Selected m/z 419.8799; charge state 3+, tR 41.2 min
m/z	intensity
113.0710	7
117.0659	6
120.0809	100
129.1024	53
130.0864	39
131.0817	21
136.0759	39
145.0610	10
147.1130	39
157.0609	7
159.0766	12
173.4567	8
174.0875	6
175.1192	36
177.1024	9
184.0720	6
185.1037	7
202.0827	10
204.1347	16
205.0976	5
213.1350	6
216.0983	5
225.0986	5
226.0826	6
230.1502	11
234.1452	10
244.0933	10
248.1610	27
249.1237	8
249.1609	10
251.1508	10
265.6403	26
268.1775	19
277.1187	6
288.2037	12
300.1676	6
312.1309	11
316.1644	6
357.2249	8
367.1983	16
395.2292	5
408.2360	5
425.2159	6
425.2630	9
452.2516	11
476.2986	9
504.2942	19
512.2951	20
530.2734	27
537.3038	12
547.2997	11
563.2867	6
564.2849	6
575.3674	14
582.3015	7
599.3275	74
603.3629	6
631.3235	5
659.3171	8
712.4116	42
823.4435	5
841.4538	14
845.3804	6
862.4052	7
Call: ASGSNELSSHIR
Posterior probability: 99%
Precursor mass error: +5.5 ppm
Bonds covered: 9 of 11
Source protein: ATPase AAA-type core domain-containing protein (HMPREF0397_1131, D5RD46)
Residues: 23-34
Organism: Fusobacterium nucleatum
Order not shown by the fragments: A1-S2, S4-N5
Explained peaks:
113.0710	7	unknown
117.0659	6	unknown
120.0809	100	unknown
129.1024	53	unknown
130.0864	39	unknown
131.0817	21	a2
136.0759	39	unknown
145.0610	10	unknown
147.1130	39	unknown
157.0609	7	unknown
159.0766	12	b2
173.4567	8	unknown
174.0875	6	unknown
175.1192	36	y1
177.1024	9	unknown
184.0720	6	unknown
185.1037	7	unknown
202.0827	10	unknown
204.1347	16	unknown
205.0976	5	unknown
213.1350	6	y3^2
216.0983	5	b3
225.0986	5	unknown
226.0826	6	unknown
230.1502	11	unknown
234.1452	10	unknown
244.0933	10	unknown
248.1610	27	unknown
249.1237	8	unknown
249.1609	10	unknown
251.1508	10	unknown
265.6403	26	unknown
268.1775	19	unknown
277.1187	6	unknown
288.2037	12	y2
300.1676	6	y5^2
312.1309	11	internal SSH
316.1644	6	unknown
357.2249	8	unknown
367.1983	16	unknown
395.2292	5	unknown
408.2360	5	y3-17
425.2159	6	internal LSSH
425.2630	9	y3
452.2516	11	unknown
476.2986	9	unknown
504.2942	19	unknown
512.2951	20	y4
530.2734	27	unknown
537.3038	12	unknown
547.2997	11	unknown
563.2867	6	unknown
564.2849	6	unknown
575.3674	14	unknown
582.3015	7	y5-17
599.3275	74	y5
603.3629	6	unknown
631.3235	5	unknown
659.3171	8	unknown
712.4116	42	y6
823.4435	5	y7-18
841.4538	14	y7
845.3804	6	unknown
862.4052	7	unknown
Probably mixed in: KRFDEEGFTK (3+, m/z 419.55): y1 at 147.11, y2 at 248.16, y3 at 395.23, y4 at 452.25, b4 at 547.30, b7 at 862.41

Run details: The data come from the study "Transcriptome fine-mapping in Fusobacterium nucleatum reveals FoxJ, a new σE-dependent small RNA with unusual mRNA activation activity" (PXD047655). Biological source: Fusobacterium nucleatum subsp. nucleatum ATCC 23726. Recorded for this sample: strain: ATCC 23726; material: cells; genome: NZ_CP028109.1. Digestion enzyme: trypsin. Setup: Orbitrap Fusion, HCD.